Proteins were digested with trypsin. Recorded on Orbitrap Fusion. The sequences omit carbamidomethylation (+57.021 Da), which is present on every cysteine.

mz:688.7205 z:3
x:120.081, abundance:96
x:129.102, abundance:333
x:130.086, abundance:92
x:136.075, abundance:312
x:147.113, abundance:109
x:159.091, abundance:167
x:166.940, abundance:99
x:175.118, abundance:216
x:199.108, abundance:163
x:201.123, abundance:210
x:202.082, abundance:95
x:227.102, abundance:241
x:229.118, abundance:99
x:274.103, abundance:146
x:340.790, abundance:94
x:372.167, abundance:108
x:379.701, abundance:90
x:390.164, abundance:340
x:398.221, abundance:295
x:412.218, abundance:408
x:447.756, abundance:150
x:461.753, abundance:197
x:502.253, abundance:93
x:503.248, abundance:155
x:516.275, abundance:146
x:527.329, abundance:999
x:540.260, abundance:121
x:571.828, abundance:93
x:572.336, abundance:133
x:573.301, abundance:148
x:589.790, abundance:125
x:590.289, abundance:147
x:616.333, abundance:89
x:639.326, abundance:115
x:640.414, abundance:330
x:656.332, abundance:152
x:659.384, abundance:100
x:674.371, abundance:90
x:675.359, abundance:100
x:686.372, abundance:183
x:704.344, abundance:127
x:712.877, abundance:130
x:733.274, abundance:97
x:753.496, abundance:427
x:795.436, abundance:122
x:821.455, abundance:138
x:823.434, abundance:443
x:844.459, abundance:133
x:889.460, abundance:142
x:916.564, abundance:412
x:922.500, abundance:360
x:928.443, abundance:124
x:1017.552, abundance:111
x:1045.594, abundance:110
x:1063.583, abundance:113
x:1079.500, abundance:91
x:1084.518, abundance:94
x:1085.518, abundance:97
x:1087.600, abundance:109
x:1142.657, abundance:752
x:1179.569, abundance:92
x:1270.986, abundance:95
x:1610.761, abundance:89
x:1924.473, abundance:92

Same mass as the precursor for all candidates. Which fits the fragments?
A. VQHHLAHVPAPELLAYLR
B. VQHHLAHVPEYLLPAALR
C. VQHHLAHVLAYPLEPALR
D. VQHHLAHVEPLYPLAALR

Result: B, VQHHLAHVPEYLLPAALR. Matching b and y ions: 10 for A, 16 for B, 9 for C and 12 for D.

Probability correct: 0.99
What each peak is: 136.075 = Imm-Y, 175.118 = y1+, 199.108 = internal-PE-CO, 227.102 = internal-PE, 390.164 = internal-PEY, 412.218 = b7++, 461.753 = b8++, 502.253 = b4+, 503.248 = internal-PEYL, 527.329 = y5+, 571.828 = y10++, 616.333 = internal-PEYLL, 640.414 = y6+, 656.332 = b11++, 686.372 = b6+, 712.877 = b12++, 753.496 = y7+, 795.436 = a7+, 823.434 = b7+, 844.459 = b15-H2O++, 916.564 = y8+, 922.500 = b8+, 1045.594 = y9+, 1142.657 = y10+